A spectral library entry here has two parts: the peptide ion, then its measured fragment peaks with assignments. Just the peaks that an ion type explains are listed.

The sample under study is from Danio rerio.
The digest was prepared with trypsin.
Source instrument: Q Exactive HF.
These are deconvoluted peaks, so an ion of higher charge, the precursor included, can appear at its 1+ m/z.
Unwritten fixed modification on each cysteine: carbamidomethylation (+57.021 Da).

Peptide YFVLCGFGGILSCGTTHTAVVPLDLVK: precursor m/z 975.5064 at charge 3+
246.182 54 y(2)
247.144 54 int FV
274.123 49 int LC
283.145 518 a(2)
311.139 999 b(2)
326.171 127 int PLD
359.266 124 y(3)
410.208 577 b(3)
439.258 97 int PLDL
474.297 43 y(4)
538.326 44 int PLDLV
683.327 41 b(5)
684.431 788 y(6)
783.501 192 y(7)
805.931 43 y(15)++
849.451 133 y(16)++
882.565 44 y(8)
953.604 109 y(9)
1054.655 101 y(10)
1093.092 62 y(21)++
1191.722 75 y(11)
1292.755 54 y(12)
1307.681 113 y(25)++
1450.816 80 y(14)
1697.892 76 y(16)
1810.983 300 y(17)
1924.076 45 y(18)
1981.086 145 y(19)
2038.100 586 y(20)
2242.202 708 y(22)
2385.218 76 y(23)-NH3
2402.219 740 y(23)
2515.305 406 y(24)
Confidence: 0.99

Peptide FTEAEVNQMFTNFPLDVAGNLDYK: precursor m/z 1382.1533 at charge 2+
201.088 34 int EA
243.110 46 int NQ
249.123 38 b(2)
300.157 38 int AEV
310.177 214 y(2)
330.130 30 int EAE
360.156 48 b(3)-H2O
374.149 31 int NQM
378.166 41 b(3)
425.204 62 y(3)
449.203 55 b(4)
471.223 37 int EVNQ
521.219 29 int NQMF
538.287 68 y(4)
560.233 58 b(5)-H2O
578.247 144 b(5)
652.332 34 y(5)
659.301 74 b(6)-H2O
677.314 69 b(6)
709.352 330 y(6)
774.335 28 b(7)-NH3
780.391 408 y(7)
791.355 27 b(7)
879.457 228 y(8)
901.404 31 b(8)-H2O
902.398 99 b(8)-NH3
919.416 40 b(8)
994.479 135 y(9)
1032.457 27 b(9)-H2O
1033.439 39 b(9)-NH3
1050.457 64 b(9)
1186.598 84 y(11)-H2O
1204.625 999 y(11)
1351.690 355 y(12)
1448.697 41 y(13)-NH3
1465.747 126 y(13)
1542.658 29 b(13)-NH3
1559.697 38 b(13)
1566.783 391 y(14)
1696.839 41 y(15)-NH3
1713.848 332 y(15)
1844.869 166 y(16)
1955.936 34 y(17)-NH3
2186.042 29 y(19)
Confidence: 0.99

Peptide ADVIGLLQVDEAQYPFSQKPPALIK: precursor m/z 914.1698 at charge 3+
242.150 76 int LQ
245.077 66 int DE
258.145 41 a(3)
260.197 36 y(2)
284.197 63 int IGL
286.140 299 b(3)
316.115 30 int DEA
343.163 63 int QVD
399.223 41 b(4)
428.252 47 a(5)
456.245 151 b(5)
541.334 56 a(6)
569.331 152 b(6)
588.316 80 int PFSQK
638.424 487 y(6)
682.417 50 b(7)
766.517 78 y(7)
981.607 45 y(9)
1143.124 29 y(20)++
1225.733 999 y(11)
1388.797 343 y(12)
1499.814 48 y(13)-NH3
1516.856 35 y(13)
1587.882 89 y(14)
1716.928 87 y(15)
1831.962 173 y(16)
1931.034 230 y(17)
2041.063 164 y(18)-H2O
2059.089 202 y(18)
2172.173 225 y(19)
2342.279 288 y(21)
Confidence: 0.99

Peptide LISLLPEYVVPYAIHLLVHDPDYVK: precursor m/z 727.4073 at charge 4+
201.124 110 int IS
227.103 153 int PE
227.176 160 b(2)
233.129 31 int PY-CO
251.150 26 int IH
261.125 28 int PY
296.198 122 b(3)-H2O
314.210 170 b(3)
332.162 66 int PYA
376.148 21 int PDY
390.168 127 int PEY
399.299 30 a(4)
409.283 56 b(4)-H2O
427.292 125 b(4)
489.234 203 int PEYV
512.385 45 a(5)
540.376 35 b(5)
582.304 55 int PYAIH
588.305 104 int PEYVV
593.991 38 y(15)+++
621.324 474 y(5)
695.386 55 int PYAIHL
766.469 35 b(7)
873.416 113 y(7)
972.484 102 y(8)
989.547 22 y(17)++
1085.565 121 y(9)
1198.644 92 y(10)
1335.698 101 y(11)
1682.899 45 y(14)
1779.945 999 y(15)
1879.007 215 y(16)
2141.129 103 y(18)
2367.233 70 y(20)
Confidence: 0.99